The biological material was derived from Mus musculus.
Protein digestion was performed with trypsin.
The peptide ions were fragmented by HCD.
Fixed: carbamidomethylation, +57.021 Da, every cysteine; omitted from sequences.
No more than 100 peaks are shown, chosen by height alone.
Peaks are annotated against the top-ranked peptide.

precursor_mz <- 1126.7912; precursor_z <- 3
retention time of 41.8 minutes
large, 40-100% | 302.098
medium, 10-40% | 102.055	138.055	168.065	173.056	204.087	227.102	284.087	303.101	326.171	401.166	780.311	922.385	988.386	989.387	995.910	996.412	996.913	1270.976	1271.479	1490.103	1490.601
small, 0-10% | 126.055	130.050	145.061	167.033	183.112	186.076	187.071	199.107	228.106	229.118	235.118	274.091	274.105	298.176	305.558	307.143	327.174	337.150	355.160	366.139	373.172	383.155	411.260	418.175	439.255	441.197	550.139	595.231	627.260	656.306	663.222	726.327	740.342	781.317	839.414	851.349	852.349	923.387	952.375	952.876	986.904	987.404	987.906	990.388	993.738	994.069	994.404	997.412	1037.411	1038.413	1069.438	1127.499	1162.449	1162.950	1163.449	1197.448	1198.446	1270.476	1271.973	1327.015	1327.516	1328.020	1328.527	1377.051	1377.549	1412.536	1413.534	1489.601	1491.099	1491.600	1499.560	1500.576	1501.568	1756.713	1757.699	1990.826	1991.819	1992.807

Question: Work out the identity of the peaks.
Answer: y2 307.143 | y4 595.231 | y6 780.311 | y7 851.349 | y8 922.385 | y9 1037.411 | y10 1197.448 | y12 1412.536 | y13 1499.560 | y16 1756.713 | y18 1990.826 | y18++ 995.910 | y23++ 1270.476 | y24++ 1327.015 | y27++ 1489.601 | y29+++ 1069.438 | b2 173.056 | b3 302.098 | b4 401.166 | b6 627.260 | b7 726.327 | b8 839.414 | y3-NH3 418.175 | y18-H2O++ 986.904 | b3-H2O 284.087 | b4-H2O 383.155 | a2 145.061 | a3 274.105 | a4 373.172 | int(GQ(+0.98)) 187.071 | int(PE-CO) 199.107 | int(PE) 227.102 | int(Q(+0.98)V) 229.118 | int(PH) 235.118 | int(Q(+0.98)VP) 326.171 | int(PEVL) 439.255 | int(PEVLGC) 656.306 | immonium E 102.055 | int(PE) iso1 228.106 | b3 iso1 303.101 | int(Q(+0.98)VP) iso1 327.174 | y6 iso1 781.317 | y7 iso1 852.349 | y8 iso1 923.387 | y18-H2O++ iso1 987.404 | y18-H2O++ iso2 987.906 | y18++ iso1 996.412 | y18++ iso2 996.913 | y18++ iso3 997.412 | y9 iso1 1038.413 | y10 iso1 1198.446 | y23++ iso1 1270.976 | y23++ iso2 1271.479 | y23++ iso3 1271.973 | y24++ iso1 1327.516 | y24++ iso2 1328.020 | y24++ iso3 1328.527 | y12 iso1 1413.534 | y27++ iso1 1490.103 | y27++ iso2 1490.601 | y27++ iso3 1491.099 | y18 iso1 1991.819 | y18 iso2 1992.807

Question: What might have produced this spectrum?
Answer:
1. DGQ(+0.98)VPEVLGCGCDPHGSISSQCDAAGQCQCK (very high)